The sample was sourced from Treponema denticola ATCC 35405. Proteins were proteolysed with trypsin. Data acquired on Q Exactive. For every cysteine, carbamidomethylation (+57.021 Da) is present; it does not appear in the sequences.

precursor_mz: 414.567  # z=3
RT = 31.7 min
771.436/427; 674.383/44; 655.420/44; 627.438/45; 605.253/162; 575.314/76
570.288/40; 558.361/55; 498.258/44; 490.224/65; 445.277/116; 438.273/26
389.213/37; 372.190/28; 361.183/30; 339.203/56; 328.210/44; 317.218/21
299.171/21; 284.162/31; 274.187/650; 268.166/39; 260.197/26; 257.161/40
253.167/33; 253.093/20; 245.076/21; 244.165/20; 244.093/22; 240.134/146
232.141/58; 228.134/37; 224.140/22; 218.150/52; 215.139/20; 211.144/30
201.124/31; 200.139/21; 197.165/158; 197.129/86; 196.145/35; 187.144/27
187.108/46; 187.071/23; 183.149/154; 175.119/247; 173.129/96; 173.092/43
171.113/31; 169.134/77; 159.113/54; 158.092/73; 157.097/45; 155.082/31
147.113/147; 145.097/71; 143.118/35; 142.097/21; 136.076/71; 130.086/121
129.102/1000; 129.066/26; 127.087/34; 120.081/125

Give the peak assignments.
ion	m/z
a2	129.10
y2	274.19
y7	771.44
y1	175.12
int PV	197.13
int PV-CO	169.13
y5	575.31
y1-NH3	158.09
int VS-CO	159.11
int VS	187.11
b2	157.10
int PVSVD	498.26
y6	674.38
y2-NH3	257.16
y3	389.21
int PVS	284.16
y3-NH3	372.19
int GE	187.07
int GGE	244.09

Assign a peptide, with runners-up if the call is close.
VGGEKPVSVDVR
Conf.: very high, 99%

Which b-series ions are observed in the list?
b2.

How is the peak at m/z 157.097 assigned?
Ion b2 is the peak at m/z 157.097: the first 2 residues (VG), charge 1+.